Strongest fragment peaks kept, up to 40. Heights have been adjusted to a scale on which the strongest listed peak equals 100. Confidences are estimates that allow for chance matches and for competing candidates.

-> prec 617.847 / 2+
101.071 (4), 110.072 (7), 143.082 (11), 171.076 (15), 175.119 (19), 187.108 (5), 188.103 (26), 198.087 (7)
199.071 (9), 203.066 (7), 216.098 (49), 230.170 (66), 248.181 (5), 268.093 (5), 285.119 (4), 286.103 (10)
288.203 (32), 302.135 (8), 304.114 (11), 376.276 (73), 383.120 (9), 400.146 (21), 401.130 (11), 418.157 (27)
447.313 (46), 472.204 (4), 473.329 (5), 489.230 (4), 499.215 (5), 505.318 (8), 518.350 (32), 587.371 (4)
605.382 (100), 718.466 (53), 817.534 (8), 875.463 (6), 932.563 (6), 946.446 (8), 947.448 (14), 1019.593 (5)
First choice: NTSDVISAAK[TMT6plex]
Match confidence: 0.99
Calculated mass: 1233.6768 Da | Intensity explained: 80% | Protein match: Catenin alpha-1 (Ctnna1, P26231) | Protein positions: 738-747 | Organism: Mus musculus | Observed mass: 1233.679 Da
Peaks accounted for: int(AA) = 143.082, a2 = 188.103, b2-18 = 198.087, b2-17 = 199.071, int(SD) = 203.066, b2 = 216.098, cleaved tag = 230.170, b3-18 = 285.119, b3-17 = 286.103, int(SDV) = 302.135, int(TSD) = 304.114, y1 = 376.276, b4-18 = 400.146, b4-17 = 401.130, b4 = 418.157, y2 = 447.313, b5-18 = 499.215, y3 = 518.350, y4-18 = 587.371, y4 = 605.382, y5 = 718.466, y6 = 817.534, y7 = 932.563, y8 = 1019.593

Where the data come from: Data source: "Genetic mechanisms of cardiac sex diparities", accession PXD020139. The sample was taken from Mus musculus. Sample details: material: heart; mixed conditions: sexes and strains or genotypes in one TMT set; fraction: 3. The protein sample was treated with trypsin for digestion. Instrument = Q Exactive HF; fragmentation = HCD.